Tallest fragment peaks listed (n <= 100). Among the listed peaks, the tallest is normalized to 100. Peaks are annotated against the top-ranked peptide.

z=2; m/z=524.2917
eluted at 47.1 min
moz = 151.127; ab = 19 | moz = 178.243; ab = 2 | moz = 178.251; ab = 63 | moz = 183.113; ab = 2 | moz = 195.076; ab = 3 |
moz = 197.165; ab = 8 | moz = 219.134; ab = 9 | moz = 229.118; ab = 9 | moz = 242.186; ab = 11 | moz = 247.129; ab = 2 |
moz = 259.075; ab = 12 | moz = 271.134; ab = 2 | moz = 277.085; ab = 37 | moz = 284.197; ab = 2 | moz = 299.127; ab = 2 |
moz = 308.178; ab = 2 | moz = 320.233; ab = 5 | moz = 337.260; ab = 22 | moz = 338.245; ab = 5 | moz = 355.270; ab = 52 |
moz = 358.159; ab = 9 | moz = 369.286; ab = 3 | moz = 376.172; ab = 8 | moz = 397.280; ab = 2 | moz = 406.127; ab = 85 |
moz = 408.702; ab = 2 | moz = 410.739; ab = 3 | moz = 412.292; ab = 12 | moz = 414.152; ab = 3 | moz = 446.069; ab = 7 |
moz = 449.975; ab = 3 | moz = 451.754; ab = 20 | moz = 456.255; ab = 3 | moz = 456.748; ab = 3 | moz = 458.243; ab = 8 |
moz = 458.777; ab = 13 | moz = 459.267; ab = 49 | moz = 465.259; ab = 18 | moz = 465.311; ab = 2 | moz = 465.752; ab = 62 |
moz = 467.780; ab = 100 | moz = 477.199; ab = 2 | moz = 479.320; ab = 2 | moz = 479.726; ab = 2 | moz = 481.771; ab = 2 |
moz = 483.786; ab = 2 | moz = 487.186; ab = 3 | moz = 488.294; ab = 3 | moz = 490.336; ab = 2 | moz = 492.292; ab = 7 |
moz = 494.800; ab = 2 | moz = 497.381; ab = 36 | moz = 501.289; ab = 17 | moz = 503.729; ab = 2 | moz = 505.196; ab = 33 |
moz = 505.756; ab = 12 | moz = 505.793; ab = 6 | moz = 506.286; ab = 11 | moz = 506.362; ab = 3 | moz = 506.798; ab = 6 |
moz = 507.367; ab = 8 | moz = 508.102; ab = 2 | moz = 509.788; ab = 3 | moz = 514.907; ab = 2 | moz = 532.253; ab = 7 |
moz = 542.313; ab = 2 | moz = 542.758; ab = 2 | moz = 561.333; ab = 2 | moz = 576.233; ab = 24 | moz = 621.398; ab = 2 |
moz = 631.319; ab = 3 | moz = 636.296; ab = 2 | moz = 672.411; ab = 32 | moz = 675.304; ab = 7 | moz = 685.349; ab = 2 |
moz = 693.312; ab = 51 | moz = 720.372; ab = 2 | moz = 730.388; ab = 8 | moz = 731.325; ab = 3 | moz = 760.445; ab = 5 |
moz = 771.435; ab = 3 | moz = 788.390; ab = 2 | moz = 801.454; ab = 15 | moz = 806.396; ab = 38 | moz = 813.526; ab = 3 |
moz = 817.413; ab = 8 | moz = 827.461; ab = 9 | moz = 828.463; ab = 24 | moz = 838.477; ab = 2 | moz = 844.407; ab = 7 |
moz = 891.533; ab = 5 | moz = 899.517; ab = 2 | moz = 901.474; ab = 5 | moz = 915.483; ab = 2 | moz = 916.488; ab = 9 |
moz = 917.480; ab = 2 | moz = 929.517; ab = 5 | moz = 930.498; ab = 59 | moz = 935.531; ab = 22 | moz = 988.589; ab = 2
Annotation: 247.129: y2 +EV; 376.172: y3 +E; 636.296: y5 +IM(+15.99); 693.312: y6 +G; 806.396: y7 +I; 242.186: b2 +KI; 355.270: b3 +I; 412.292: b4 +G; 672.411: b6 +IM(+15.99); 801.454: b7 +E; 930.498: b8 +E; 465.752: b8++; 229.118: y2-H2O; 358.159: y3-H2O; 505.196: y4-H2O; 675.304: y6-H2O; 788.390: y7-H2O; 901.474: y8-H2O; 337.260: b3-H2O; 338.245: b3-NH3; 507.367: b5-H2O; 456.748: b8-H2O++; 492.292: parent-CH4SO++; 284.197: int. IIG; 397.280: int. IIGI; 406.127: int. M(+15.99)EE
Peptide call: KIIGIM(+15.99)EEV - confident
Modifications: oxidation on M6 | Formula: C46H82N10O15S | Calculated monoisotopic mass: 1046.5682 Da | Precursor error: +0.6 ppm | Intensity explained: 44% | Bonds covered: 6 of 8 | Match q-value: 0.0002 | Taxon: Homo sapiens | Observed mass: 1046.569 Da | Stretches of unproven order: K1-I2, I5-M6

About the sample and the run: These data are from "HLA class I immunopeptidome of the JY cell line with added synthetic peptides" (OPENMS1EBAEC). The material is from Homo sapiens. Experimental condition: strain: JY cell line. A protease was not used on the sample before the peptides were measured. Fragmentation technique: CID.